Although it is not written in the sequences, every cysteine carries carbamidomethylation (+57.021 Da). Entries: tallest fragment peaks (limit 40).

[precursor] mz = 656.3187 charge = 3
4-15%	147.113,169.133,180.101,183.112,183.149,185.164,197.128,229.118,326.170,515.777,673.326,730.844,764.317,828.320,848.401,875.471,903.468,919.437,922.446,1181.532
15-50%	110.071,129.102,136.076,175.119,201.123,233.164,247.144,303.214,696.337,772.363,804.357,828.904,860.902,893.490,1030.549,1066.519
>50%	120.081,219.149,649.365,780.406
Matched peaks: 175.12 y1; 649.37 y5; 780.41 y6; 893.49 y7; 1030.55 y8; 515.78 y8++; 673.33 y11++; 730.84 y12++; 804.36 y13++; 860.90 y14++; 247.14 b2; 875.47 y7-H2O; 772.36 y13-CH4SO++; 828.90 y14-CH4SO++; 219.15 a2; 110.07 imm. H; 120.08 imm. F; 136.08 imm. Y
Best candidate: VFIM[+15.9949]DDAEHLMPTYLR [99%]
Elemental formula: C88H135N21O26S2
Precursor error: +0.7 ppm
Explained intensity: 70%
Bond coverage: 9 of 15
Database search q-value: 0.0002
Precursor neutral mass: 1965.934 Da

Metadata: Proteins extracted in Laemmli buffer with DTT, sonication, 95 °C, then urea; SDS-PAGE in-gel tryptic digest; label-free nanoLC-MS/MS on C18 with Q Exactive HF, data-dependent top-20 HCD; X!Tandem search against metagenomes. Experimental condition: organism: microbial mat metagenome (Epsilon- and Gammaproteobacteria); material: filamentous microbial biofilm; setting: shallow-water marine gas vent, about 3 m depth; extract: total protein, Laemmli buffer and urea, in-gel trypsin digest; method: label-free nanoLC-MS/MS, C18, Q Exactive HF, data-dependent acquisition. Enzyme: trypsin.